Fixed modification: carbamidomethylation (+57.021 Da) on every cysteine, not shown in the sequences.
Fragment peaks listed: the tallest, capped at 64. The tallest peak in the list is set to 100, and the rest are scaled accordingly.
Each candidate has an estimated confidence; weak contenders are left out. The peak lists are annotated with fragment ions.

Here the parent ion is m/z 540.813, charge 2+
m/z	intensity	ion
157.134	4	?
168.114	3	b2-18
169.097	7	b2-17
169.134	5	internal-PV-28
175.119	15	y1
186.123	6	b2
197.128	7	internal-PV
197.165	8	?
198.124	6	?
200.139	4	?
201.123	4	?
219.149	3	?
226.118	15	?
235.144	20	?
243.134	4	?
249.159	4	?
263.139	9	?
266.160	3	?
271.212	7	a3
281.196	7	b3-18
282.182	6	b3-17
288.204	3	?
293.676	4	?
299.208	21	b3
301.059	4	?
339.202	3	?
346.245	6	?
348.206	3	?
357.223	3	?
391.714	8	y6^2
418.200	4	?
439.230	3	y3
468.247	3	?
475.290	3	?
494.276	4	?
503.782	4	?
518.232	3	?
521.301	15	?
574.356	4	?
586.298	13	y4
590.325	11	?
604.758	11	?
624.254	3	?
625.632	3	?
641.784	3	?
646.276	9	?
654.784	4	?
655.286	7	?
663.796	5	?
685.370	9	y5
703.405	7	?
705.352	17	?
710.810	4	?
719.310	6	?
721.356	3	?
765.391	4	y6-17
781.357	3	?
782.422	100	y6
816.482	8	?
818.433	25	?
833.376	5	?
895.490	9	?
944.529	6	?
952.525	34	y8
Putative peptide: KGLPVFYTR (99%)
Modifications: none
Calculated mass: 1079.6128 Da
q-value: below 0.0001
From protein: nicotinamidase (pncA, O67117)
Organism: Aquifex aeolicus
Order not fixed by the main ion series: Y7-T8

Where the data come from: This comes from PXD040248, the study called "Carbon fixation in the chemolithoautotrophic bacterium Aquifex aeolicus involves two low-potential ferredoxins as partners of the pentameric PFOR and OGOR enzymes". This one is from Aquifex aeolicus. Cleavage enzyme: trypsin. MS/MS on Q Exactive, fragmentation by HCD.